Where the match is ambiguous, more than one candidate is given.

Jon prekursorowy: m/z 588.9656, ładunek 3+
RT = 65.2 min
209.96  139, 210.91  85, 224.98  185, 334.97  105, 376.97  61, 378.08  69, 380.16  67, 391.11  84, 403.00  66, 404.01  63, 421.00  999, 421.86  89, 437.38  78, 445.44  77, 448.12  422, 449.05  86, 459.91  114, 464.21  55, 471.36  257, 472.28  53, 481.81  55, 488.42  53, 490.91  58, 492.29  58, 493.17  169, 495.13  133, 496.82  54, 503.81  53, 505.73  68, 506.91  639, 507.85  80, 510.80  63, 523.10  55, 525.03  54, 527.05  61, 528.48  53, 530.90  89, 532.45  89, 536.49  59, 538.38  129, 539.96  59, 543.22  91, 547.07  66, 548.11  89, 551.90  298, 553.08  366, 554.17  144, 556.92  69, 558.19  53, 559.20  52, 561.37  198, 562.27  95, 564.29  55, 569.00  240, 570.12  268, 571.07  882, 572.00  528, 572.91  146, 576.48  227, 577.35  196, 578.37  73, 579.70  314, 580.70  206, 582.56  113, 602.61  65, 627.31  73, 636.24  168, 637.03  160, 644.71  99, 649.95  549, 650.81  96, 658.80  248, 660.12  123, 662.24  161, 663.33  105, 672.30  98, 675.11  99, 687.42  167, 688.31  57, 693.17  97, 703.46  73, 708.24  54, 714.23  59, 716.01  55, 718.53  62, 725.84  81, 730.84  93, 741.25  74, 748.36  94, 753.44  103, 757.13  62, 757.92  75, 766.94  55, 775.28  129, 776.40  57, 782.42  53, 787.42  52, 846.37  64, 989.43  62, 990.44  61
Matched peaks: 380.16 -> b3; 391.11 -> y3; 448.12 -> y4; 449.05 -> y4 isotope; 493.17 -> b4; 495.13 -> b9(2+); 551.90 -> b10(2+); 561.37 -> y5; 562.27 -> y5 isotope; 636.24 -> y12(2+); 649.95 -> b12-H2O(2+); 658.80 -> b12(2+); 662.24 -> y6; 687.42 -> b13(2+); 693.17 -> y13(2+); 730.84 -> b14(2+); 775.28 -> y7; 776.40 -> y7 isotope; 989.43 -> b9
Shortlist:
1) SYELPDGQVITIGSER as its M+1 isotope, 0.90
PTMs: none
Formula: C76H122N20O28
Matched intensity: 24%
Bonds covered: 8 of 15
Order not shown by the fragments: S1-E3, P5-V9, E15-R16

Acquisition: Enzyme: trypsin. The method of fragmentation was CID. Fragments were measured at unit resolution, so match them within 0.5 m/z.